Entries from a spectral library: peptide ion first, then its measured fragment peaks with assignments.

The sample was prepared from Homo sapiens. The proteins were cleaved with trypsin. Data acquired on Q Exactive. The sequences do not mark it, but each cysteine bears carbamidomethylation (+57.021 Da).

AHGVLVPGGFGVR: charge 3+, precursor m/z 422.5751
89.060 ... 7
92.811 ... 13
109.895 ... 5
120.081 ... 26 <immonium F>
124.080 ... 6
127.087 ... 8
133.086 ... 8
144.174 ... 25
149.024 ... 12
167.721 ... 6
174.800 ... 6
175.118 ... 6 <y1>
191.177 ... 7
210.025 ... 100
212.020 ... 50
217.812 ... 6
225.390 ... 6
266.124 ... 12 <b3>
345.192 ... 46 <y7++>
365.191 ... 10 <b4>
405.285 ... 28
478.275 ... 30 <b5>
535.298 ... 11 <y5>
575.808 ... 7
577.344 ... 9 <b6>
592.320 ... 37 <y6>
689.367 ... 23 <y7>
Reliability: 99%